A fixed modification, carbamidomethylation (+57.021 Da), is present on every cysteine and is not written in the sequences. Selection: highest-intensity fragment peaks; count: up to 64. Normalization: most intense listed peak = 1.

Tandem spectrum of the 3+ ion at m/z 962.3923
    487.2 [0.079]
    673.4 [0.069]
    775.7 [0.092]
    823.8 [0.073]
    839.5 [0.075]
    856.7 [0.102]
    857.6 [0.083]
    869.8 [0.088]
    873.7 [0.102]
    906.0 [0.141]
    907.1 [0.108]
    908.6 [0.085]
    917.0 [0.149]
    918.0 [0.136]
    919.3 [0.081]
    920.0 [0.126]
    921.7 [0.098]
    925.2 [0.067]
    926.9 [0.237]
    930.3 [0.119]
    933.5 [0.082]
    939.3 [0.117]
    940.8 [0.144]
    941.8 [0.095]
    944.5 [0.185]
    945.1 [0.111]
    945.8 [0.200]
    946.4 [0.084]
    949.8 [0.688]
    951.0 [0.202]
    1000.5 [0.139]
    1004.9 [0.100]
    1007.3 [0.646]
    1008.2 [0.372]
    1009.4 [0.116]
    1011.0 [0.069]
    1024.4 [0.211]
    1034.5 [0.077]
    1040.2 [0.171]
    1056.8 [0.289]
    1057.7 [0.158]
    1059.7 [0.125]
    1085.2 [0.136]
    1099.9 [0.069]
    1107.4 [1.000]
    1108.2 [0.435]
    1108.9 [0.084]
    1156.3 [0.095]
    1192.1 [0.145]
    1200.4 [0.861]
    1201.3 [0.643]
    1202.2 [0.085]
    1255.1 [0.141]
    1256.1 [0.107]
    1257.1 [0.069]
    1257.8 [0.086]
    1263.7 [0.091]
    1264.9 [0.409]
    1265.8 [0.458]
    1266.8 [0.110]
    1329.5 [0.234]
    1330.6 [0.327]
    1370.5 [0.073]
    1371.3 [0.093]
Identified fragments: none made
Top hit: no confident match
Measured neutral mass: 2884.155 Da

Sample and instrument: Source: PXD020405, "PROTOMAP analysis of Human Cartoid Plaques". Organism(s): Homo sapiens. Experimental condition: material: carotid atherosclerotic plaque tissue; clinical group: carotid atherosclerosis; method: SDS-PAGE in-gel tryptic digest, label-free LC-MS/MS; fraction: gel band 3. For digestion, trypsin was used. Method used for fragmentation: CID. Fragment tolerance: 0.5 m/z.